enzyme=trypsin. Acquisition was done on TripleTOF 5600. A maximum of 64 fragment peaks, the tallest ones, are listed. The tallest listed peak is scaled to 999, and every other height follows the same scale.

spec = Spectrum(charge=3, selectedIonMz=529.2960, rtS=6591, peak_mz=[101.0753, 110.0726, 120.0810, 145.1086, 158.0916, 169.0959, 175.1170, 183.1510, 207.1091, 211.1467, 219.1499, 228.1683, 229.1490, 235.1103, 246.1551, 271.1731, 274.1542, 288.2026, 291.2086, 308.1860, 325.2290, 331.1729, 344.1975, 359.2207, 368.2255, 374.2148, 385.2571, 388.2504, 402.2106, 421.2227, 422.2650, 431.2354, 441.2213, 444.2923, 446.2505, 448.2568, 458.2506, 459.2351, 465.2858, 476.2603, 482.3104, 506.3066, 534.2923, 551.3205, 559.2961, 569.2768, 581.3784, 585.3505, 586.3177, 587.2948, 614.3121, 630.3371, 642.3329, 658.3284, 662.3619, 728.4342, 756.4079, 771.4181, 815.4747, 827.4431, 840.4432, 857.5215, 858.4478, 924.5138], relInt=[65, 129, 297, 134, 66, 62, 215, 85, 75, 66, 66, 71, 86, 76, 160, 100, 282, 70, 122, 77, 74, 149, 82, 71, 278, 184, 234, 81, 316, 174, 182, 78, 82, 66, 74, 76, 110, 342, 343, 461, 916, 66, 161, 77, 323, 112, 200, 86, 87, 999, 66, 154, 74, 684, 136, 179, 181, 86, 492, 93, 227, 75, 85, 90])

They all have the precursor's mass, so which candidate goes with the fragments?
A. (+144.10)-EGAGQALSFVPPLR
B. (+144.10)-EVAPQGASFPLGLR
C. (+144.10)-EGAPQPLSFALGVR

A, that is, (+144.10)-EGAGQALSFVPPLR. Per candidate, the matched b and y ions number 15 for A, 3 for B and 5 for C.

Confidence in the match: confident
Fragment annotation: 120.0810 -> imm F, 145.1086 -> tag ion, 158.0916 -> y(1)-NH3, 175.1170 -> y(1), 183.1510 -> int PL-CO, 211.1467 -> int PL, 235.1103 -> int SF, 246.1551 -> a(1), 271.1731 -> y(2)-NH3, 274.1542 -> b(1), 288.2026 -> y(2), 331.1729 -> b(2), 344.1975 -> int FVP, 368.2255 -> y(3)-NH3, 374.2148 -> a(3), 385.2571 -> y(3), 402.2106 -> b(3), 431.2354 -> a(4), 441.2213 -> b(4)-H2O, 459.2351 -> b(4), 465.2858 -> y(4)-NH3, 482.3104 -> y(4), 559.2961 -> a(5), 569.2768 -> b(5)-H2O, 581.3784 -> y(5), 587.2948 -> b(5), 630.3371 -> a(6), 658.3284 -> b(6), 728.4342 -> y(6), 771.4181 -> b(7), 815.4747 -> y(7), 840.4432 -> b(8)-H2O, 858.4478 -> b(8)